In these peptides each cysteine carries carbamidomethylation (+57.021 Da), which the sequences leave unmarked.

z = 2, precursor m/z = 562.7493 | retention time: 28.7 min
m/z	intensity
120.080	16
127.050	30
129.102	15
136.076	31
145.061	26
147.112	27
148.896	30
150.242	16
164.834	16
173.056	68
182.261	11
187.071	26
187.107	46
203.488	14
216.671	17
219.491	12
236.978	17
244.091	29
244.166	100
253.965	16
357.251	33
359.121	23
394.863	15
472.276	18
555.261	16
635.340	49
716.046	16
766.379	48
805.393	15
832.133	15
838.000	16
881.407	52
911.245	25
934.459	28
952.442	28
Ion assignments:
y1-H2O	129.10
Imm-Y	136.08
a2	145.06
y1	147.11
b2	173.06
internal DA	187.07
b3	244.09
y2	244.17
y3	357.25
b4	359.12
y4	472.28
y5	635.34
y6	766.38
y7	881.41
y8	952.44
Possible identities:
1. GDADMYDLPK: high
Modifications: none | Elemental formula: C48H73N11O18S | Calculated monoisotopic mass: 1123.4856 Da | Precursor error: -1.4 ppm | Explained intensity: 60% | Taxon: Homo sapiens

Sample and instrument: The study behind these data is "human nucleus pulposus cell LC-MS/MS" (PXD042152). The sample comes from Homo sapiens. The sample: material: nucleus pulposus cells; treatment: control IgG pull-down; extract: co-immunoprecipitate, SDS-PAGE in-gel digest. Enzyme used for proteolysis: trypsin. Acquired on Q Exactive with HCD.